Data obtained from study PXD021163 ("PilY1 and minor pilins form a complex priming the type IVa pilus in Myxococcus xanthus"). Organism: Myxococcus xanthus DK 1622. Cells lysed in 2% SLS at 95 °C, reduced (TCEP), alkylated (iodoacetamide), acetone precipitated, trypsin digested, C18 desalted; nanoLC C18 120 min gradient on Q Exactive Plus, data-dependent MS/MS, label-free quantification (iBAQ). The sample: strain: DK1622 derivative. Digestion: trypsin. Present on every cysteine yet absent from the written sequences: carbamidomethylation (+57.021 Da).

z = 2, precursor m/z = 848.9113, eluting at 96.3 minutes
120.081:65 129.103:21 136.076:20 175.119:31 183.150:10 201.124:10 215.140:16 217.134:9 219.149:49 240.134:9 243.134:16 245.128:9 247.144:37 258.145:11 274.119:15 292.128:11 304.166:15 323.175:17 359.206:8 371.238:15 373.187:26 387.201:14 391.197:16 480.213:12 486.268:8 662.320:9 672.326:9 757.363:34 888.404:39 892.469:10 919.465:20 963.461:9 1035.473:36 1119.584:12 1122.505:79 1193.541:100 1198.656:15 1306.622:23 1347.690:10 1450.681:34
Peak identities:
- 175.119: y1
- 757.363: y6
- 888.404: y7
- 1035.473: y8
- 1122.505: y9
- 1193.541: y10
- 1306.622: y11
- 1450.681: y13
- 247.144: b2
- 304.166: b3
- 391.197: b4
- 373.187: b4-H2O
- 486.268: b5-H2O
- 219.149: a2
- 201.124: SI internal
- 240.134: GSI-H2O internal
- 258.145: GSI internal
- 274.119: FGS-H2O internal
- 292.128: FGS internal
- 120.081: Imm-F
- 136.076: Imm-Y
Ranking: {"VFGSIASFMGNTFYR": "99%"}
PTMs: none | Molecular formula: C79H113N19O21S | Bond coverage: 9 of 14 | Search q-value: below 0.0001 | From protein: Uncharacterized AAA domain-containing protein ycf46 (MXAN_5695, Q1D0J0) | Protein's organism: Myxococcus xanthus | Stretches of unproven order: V1-F2, G10-Y14